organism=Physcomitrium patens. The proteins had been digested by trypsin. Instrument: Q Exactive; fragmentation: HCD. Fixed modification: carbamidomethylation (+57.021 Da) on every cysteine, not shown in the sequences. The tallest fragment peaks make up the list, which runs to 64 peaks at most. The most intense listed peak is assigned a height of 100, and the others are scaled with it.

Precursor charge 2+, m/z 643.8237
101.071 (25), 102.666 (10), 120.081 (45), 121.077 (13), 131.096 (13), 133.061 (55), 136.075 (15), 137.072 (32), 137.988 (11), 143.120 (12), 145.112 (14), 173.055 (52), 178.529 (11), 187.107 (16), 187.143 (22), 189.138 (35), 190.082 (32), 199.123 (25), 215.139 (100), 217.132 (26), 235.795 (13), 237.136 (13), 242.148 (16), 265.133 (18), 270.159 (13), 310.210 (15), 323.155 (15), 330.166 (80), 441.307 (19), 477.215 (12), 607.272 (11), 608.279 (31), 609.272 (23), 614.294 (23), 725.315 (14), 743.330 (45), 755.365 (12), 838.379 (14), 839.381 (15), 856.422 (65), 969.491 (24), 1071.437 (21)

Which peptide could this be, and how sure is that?
#1 ITFHDEILQGN [confident]

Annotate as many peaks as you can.
b2 at 215.139; b7 at 856.422; y1 at 133.061; y2-NH3 at 173.055; imm F at 120.081; b6 at 743.330; y2 at 190.082; imm Q at 101.071; b8 at 969.491; b5 at 614.294; a2 at 187.143; internal LQ at 242.148; b6-H2O at 725.315